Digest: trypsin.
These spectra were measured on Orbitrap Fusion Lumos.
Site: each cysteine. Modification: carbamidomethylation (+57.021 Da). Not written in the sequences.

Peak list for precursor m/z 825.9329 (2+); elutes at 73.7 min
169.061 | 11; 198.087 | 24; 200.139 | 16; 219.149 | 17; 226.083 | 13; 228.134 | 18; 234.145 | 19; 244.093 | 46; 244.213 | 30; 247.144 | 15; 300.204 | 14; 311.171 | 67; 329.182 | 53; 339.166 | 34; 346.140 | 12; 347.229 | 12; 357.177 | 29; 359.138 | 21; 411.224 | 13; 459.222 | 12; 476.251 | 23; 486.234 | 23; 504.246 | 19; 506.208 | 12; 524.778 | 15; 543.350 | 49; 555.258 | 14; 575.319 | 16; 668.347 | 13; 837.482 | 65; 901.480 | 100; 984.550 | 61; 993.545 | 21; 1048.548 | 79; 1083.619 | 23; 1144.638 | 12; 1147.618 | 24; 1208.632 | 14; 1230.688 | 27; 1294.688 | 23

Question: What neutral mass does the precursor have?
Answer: It is 1649.851 Da, since (m/z − 1.00728) × 2 gives that value.

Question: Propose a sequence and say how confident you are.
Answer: EGGIFVFPNM(ox)PVISK
Assignment confidence: confident, 99%

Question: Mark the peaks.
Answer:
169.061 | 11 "b2-H2O+"; 198.087 | 24 "?"; 200.139 | 16 "?"; 219.149 | 17 "internal-FV-CO"; 226.083 | 13 "b3-H2O+"; 228.134 | 18 "internal-GGI"; 234.145 | 19 "y2+"; 244.093 | 46 "b3+"; 244.213 | 30 "?"; 247.144 | 15 "internal-FV"; 300.204 | 14 "?"; 311.171 | 67 "?"; 329.182 | 53 "a4+"; 339.166 | 34 "b4-H2O+"; 346.140 | 12 "?"; 347.229 | 12 "y3+"; 357.177 | 29 "b4+"; 359.138 | 21 "internal-PNM(ox)"; 411.224 | 13 "?"; 459.222 | 12 "?"; 476.251 | 23 "a5+"; 486.234 | 23 "b5-H2O+"; 504.246 | 19 "b5+"; 506.208 | 12 "internal-FPNM(ox)"; 524.778 | 15 "y9++"; 543.350 | 49 "y5+"; 555.258 | 14 "internal-PNM(ox)PV"; 575.319 | 16 "?"; 668.347 | 13 "internal-PNM(ox)PVI"; 837.482 | 65 "y8-CH4SO+"; 901.480 | 100 "y8+"; 984.550 | 61 "y9-CH4SO+"; 993.545 | 21 "?"; 1048.548 | 79 "y9+"; 1083.619 | 23 "y10-CH4SO+"; 1144.638 | 12 "?"; 1147.618 | 24 "y10+"; 1208.632 | 14 "?"; 1230.688 | 27 "y11-CH4SO+"; 1294.688 | 23 "y11+"

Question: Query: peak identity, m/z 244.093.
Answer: The ion b3+ gives the peak at m/z 244.093; it corresponds to the first 3 residues (EGG), charge 1+.